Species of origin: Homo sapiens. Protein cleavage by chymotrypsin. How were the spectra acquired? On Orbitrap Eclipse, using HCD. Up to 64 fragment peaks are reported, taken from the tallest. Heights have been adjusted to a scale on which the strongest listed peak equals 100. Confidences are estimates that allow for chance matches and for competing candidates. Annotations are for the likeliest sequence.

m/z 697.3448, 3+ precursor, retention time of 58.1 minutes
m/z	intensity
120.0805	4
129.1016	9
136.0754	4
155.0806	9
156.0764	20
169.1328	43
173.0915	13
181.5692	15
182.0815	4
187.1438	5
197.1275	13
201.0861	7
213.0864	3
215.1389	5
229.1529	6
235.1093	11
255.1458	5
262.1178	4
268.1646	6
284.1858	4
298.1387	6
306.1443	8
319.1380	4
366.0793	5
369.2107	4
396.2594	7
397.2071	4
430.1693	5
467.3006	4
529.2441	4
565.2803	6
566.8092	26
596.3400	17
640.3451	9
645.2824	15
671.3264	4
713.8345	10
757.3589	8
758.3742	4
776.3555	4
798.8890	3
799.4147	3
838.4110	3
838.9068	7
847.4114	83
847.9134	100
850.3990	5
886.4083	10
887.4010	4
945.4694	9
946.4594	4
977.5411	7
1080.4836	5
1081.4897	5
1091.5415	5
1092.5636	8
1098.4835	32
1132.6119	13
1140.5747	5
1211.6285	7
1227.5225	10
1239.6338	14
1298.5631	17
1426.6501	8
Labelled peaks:
y6: 757.3589
y7: 886.4083
y9: 1098.4835
y10: 1227.5225
y11: 1298.5631
y12: 1426.6501
y12 2+: 713.8345
y14 2+: 798.8890
y15 2+: 847.4114
y17 2+: 945.4694
b2: 201.0861
b3: 298.1387
b4: 397.2071
y9-H2O: 1080.4836
y15-H2O 2+: 838.4110
y15-NH3 2+: 838.9068
a2: 173.0915
a4: 369.2107
internal PGI: 268.1646
internal PGIK: 396.2594
internal PGIKAE: 596.3400
immonium F: 120.0805
immonium Y: 136.0754
y15 2+ iso1: 847.9134
y9-H2O iso1: 1081.4897
Match: AEPVPGIKAEPDESNARYF
Certainty: almost certain, 99%
Modifications: none; Elemental formula: C93H140N24O31; Calculated monoisotopic mass: 2089.0116 Da; Mass error: +0.4 ppm; Share of listed intensity explained: 54%; Cleavages seen: 10 of 18; Neutral mass: 2089.013 Da; Order not fixed by the main ion series: A1-E2, G6-I7, P11-D12, S14-F19